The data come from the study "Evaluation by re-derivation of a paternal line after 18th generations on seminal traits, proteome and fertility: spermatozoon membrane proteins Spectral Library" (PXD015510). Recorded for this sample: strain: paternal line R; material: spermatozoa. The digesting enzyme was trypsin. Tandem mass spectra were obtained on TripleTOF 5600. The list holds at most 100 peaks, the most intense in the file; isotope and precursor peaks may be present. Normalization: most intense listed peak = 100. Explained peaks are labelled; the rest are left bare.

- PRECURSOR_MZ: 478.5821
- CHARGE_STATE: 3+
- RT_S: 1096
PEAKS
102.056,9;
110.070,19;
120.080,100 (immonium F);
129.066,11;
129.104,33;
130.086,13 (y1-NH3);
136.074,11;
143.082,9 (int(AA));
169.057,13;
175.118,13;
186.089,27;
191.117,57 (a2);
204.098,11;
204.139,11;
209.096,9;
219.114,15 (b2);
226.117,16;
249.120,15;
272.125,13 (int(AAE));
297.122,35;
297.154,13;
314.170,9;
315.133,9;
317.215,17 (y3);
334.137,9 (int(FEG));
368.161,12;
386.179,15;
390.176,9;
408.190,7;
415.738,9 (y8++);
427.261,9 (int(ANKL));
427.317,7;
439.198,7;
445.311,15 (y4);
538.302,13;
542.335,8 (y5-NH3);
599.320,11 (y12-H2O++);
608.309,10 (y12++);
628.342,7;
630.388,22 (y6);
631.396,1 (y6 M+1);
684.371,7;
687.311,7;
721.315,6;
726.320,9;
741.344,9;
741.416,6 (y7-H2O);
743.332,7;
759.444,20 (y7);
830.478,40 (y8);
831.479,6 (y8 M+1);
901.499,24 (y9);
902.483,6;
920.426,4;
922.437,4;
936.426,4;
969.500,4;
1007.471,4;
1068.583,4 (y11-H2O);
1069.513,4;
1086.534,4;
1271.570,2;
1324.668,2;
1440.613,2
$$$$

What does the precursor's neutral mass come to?
Subtract 1.00728 from the m/z and multiply the result by 3: 1432.724 Da.

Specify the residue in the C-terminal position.
Residue: lysine (K).

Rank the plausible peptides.
1. AFEGQAAEANKLGK, probability 99%